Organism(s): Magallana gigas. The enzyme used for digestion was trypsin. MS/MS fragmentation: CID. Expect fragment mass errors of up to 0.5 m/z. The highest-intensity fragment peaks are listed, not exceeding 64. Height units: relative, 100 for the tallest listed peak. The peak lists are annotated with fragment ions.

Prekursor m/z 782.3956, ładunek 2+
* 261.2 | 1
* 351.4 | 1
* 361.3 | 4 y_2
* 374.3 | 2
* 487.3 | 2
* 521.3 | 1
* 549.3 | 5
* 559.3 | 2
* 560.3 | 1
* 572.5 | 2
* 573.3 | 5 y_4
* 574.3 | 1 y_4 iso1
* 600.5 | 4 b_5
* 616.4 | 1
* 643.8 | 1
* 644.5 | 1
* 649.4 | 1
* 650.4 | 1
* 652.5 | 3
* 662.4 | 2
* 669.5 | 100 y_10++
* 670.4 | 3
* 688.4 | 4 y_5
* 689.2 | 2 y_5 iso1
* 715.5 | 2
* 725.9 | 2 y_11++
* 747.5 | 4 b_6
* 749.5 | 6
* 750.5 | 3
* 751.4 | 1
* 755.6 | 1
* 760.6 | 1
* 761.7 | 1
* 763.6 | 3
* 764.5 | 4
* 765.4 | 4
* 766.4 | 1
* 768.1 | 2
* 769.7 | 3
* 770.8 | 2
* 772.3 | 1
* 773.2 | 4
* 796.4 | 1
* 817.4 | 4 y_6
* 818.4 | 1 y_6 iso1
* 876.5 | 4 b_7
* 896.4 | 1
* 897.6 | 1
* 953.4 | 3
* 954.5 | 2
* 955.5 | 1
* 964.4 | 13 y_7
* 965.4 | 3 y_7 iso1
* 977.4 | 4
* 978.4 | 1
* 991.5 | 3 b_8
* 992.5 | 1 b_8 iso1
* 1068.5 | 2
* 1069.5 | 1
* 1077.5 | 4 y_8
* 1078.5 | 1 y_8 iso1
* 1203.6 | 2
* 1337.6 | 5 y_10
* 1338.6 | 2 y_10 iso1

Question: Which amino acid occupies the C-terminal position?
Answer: Arginine, R.

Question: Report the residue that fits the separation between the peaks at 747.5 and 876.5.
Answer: Between the peaks lies a gap of 129.0, matching glutamate (E), for which the residue mass is 129.0.

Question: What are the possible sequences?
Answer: ILPYIFEDPDWR
Est. probability: 99%

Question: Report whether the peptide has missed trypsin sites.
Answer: None were missed.

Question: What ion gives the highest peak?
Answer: The signal at m/z 669.5 corresponds to y_10++, namely the last 10 residues (PYIFEDPDWR), charge 2+.